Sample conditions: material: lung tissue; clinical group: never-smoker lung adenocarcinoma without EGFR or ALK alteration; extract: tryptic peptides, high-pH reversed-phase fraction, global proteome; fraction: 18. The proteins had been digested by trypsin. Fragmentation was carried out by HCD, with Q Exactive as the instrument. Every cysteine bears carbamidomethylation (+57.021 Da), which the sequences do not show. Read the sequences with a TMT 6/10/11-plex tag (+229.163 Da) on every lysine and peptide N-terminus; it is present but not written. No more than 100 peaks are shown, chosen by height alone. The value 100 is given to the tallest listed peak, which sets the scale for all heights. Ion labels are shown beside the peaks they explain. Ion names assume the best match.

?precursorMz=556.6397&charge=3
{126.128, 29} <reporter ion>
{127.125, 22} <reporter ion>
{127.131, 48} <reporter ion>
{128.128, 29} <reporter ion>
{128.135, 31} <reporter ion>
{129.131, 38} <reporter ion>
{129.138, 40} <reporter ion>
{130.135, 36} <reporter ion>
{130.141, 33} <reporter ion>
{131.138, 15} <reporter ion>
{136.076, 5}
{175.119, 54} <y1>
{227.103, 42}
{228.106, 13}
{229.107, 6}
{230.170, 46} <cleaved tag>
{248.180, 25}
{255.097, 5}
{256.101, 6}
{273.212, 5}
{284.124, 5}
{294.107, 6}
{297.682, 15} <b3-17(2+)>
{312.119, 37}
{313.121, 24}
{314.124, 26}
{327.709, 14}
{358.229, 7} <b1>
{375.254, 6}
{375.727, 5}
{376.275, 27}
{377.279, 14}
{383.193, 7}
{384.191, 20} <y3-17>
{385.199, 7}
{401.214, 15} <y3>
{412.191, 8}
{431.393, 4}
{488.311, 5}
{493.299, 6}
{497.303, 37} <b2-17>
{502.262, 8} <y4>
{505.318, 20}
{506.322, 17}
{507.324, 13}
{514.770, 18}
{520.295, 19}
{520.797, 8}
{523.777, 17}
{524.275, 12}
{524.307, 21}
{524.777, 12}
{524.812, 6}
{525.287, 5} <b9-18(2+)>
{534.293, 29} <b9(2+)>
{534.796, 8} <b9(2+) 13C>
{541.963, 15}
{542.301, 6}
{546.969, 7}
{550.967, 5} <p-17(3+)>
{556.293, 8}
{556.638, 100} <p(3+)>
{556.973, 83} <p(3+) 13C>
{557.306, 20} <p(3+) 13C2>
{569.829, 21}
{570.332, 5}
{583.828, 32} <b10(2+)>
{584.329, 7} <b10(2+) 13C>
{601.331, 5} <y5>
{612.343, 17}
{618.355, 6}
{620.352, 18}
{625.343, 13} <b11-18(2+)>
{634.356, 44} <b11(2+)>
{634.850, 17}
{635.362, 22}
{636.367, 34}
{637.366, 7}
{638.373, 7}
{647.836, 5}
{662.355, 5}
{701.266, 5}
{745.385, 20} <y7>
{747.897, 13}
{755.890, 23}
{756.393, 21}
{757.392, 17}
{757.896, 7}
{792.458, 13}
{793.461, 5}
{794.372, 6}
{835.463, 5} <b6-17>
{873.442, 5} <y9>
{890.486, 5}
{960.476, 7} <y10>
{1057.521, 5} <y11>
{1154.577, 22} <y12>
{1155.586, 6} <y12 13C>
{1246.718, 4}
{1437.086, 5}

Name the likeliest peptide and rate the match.
QRPPSGAGSVTPER (prob. 0.99)

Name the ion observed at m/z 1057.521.
The peak at m/z 1057.521 is y11: the last 11 residues (PSGAGSVTPER), charge 1+.

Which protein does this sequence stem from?
Membrane-bound transcription factor site-1 protease (MBTPS1, Q14703), residues 886 to 899.

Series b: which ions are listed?
b1, b9, b10 and b11.